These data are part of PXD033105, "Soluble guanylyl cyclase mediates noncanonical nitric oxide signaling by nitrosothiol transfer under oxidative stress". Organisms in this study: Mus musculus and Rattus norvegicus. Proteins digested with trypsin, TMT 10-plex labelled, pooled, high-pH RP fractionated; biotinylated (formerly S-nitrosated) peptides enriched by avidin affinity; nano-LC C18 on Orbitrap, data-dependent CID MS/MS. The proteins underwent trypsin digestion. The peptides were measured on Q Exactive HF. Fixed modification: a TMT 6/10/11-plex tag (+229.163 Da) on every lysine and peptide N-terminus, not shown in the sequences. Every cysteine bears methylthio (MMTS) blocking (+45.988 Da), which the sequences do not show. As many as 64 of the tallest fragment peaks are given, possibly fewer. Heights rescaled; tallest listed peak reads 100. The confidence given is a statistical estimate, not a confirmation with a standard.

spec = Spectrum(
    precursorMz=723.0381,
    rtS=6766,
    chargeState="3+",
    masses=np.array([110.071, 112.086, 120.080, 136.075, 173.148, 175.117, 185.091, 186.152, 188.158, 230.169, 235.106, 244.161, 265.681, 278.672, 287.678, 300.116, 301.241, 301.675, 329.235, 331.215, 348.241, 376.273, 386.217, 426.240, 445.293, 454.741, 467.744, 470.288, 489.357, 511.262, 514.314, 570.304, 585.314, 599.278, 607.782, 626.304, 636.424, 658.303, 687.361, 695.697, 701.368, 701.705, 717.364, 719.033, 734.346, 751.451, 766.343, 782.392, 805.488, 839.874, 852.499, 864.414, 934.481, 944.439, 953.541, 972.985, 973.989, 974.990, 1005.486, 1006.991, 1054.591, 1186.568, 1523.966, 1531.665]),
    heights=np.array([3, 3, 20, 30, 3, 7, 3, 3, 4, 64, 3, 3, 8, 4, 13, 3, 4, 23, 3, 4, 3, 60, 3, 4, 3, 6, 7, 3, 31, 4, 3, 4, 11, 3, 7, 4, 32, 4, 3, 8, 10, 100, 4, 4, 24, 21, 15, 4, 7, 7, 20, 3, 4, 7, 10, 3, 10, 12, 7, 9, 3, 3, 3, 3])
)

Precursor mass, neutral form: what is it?
The neutral mass is 2166.092 Da, from (m/z − 1.00728) × 3.

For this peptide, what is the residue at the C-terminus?
K, lysine.

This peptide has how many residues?
15 amino acid residues.

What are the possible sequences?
{"TRDM[+15.9949]GGYSTTTDFIK": "confident, 99%"}

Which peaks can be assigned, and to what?
376.273 = y1, 489.357 = y2, 636.424 = y3, 751.451 = y4, 852.499 = y5, 953.541 = y6, 1054.591 = y7, 331.215 = b1, 244.161 = b2++, 301.675 = b3++, 607.782 = b9++, 658.303 = b10++, 1531.665 = b12, 766.343 = b12++, 839.874 = b13++, 470.288 = b2-NH3, 585.314 = b3-NH3, 599.278 = b9-NH3++, 701.705 = precursor-CH4SO+++, 717.364 = precursor-NH3+++, 112.086 = R-NH3 immonium, 120.080 = F immonium, 136.075 = Y immonium, 230.169 = intact tag

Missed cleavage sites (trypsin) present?
Cleavage was missed after R2, for a total of 1.

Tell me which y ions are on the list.
y1, y2, y3, y4, y5, y6 and y7.

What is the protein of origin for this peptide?
Isocitrate dehydrogenase [NAD] subunit beta, mitochondrial (Idh3B, Q68FX0, Rattus norvegicus), residues 360 to 374; number of other genes with the same peptide: 2.

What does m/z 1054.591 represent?
You are looking at y7 at m/z 1054.591, which corresponds to the last 7 residues (TTTDFIK), charge 1+.